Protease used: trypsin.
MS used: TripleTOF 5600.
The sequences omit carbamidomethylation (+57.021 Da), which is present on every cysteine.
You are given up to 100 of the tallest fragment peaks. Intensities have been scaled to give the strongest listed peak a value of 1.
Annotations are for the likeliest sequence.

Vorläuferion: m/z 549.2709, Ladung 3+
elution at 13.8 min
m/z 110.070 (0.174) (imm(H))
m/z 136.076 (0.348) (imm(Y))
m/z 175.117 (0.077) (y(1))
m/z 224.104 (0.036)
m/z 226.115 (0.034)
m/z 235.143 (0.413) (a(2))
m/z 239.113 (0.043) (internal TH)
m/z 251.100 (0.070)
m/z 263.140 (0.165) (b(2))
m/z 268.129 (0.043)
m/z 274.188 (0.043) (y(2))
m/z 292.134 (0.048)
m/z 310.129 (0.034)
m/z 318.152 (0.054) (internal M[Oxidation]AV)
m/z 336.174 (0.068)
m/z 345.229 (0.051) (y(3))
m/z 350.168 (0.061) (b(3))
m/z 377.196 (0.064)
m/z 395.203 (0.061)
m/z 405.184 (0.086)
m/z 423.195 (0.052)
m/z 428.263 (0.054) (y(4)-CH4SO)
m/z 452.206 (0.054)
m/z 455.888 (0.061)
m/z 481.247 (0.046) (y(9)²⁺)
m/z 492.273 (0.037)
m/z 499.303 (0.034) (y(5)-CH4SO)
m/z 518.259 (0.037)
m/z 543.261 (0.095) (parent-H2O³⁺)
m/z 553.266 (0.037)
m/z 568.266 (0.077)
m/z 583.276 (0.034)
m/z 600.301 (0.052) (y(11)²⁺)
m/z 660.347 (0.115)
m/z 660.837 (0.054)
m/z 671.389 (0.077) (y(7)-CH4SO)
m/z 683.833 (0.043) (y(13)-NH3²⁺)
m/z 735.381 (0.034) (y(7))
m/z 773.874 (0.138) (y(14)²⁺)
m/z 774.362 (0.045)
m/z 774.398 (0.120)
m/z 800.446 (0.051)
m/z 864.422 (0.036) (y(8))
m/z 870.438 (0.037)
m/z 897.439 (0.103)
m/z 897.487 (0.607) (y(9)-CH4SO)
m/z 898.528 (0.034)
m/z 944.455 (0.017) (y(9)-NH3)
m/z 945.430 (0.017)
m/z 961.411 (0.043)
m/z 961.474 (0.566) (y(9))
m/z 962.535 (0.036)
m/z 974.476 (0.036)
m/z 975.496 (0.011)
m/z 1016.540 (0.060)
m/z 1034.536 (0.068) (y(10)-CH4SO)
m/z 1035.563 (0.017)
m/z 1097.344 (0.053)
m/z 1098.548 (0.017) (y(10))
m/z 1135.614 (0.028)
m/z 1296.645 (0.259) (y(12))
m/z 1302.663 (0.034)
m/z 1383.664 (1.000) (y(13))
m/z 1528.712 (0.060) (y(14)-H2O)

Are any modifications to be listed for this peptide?
Yes, specifically oxidation on M12.

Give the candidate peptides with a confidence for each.
VYSPTHPEATAM[Oxidation]AVR (prob. 0.99)

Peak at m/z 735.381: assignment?
That's y(7) at m/z 735.381, in other words the last 7 residues (ATAMAVR), charge 1+.